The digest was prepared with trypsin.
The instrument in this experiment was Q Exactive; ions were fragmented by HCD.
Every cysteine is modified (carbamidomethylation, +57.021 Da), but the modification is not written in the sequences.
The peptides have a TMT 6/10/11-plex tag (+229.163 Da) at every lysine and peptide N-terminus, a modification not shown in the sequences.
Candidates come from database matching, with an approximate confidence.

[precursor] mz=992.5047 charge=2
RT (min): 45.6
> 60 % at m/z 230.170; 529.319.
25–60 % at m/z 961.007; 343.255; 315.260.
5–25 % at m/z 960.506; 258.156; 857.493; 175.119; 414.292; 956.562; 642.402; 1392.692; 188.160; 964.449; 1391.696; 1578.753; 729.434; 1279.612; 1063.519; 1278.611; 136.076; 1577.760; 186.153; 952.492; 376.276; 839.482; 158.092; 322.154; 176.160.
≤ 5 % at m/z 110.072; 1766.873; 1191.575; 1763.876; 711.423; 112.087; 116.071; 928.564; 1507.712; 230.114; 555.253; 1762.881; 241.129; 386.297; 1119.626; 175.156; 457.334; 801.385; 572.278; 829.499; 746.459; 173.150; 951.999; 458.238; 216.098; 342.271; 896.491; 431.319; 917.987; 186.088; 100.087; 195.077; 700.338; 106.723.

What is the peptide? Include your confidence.
IADISQVYTQNAEM(ox)R, probability 99%

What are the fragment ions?
112.087 imm. R-NH3, 136.076 imm. Y, 158.092 y1-NH3, 175.119 y1, 186.088 int NA, 216.098 int SQ, 230.114 int TQ, 230.170 whole tag, 258.156 y2-CH4SO, 315.260 a1, 322.154 y2, 343.255 b1, 386.297 a2, 414.292 b2, 458.238 y4-CH4SO, 529.319 b3, 555.253 y9-H2O^2, 572.278 y5-CH4SO, 642.402 b4, 700.338 y6-CH4SO, 711.423 b5-H2O, 729.434 b5, 801.385 y7-CH4SO, 829.499 a6, 839.482 b6-H2O, 857.493 b6, 928.564 a7, 956.562 b7, 960.506 precursor-CH4SO^2, 961.007 precursor-CH4SO^2 iso1, 964.449 y8-CH4SO, 1063.519 y9-CH4SO, 1119.626 b8, 1191.575 y10-CH4SO, 1278.611 y11-CH4SO, 1279.612 y11-CH4SO iso1, 1391.696 y12-CH4SO, 1392.692 y12-CH4SO iso1, 1577.760 y14-CH4SO, 1578.753 y14-CH4SO iso1

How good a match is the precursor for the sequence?
The m/z calculates to 992.5040, so the error is +0.7 ppm.

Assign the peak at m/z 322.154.
m/z: 322.154 | Ion: y2 | Description: the last 2 residues (MR), charge 1+

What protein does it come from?
Proteasome subunit alpha type-6 (Psma6, Q9QUM9), residues 118 to 132.

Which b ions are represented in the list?
b1, b2, b3, b4, b5, b6, b7 and b8.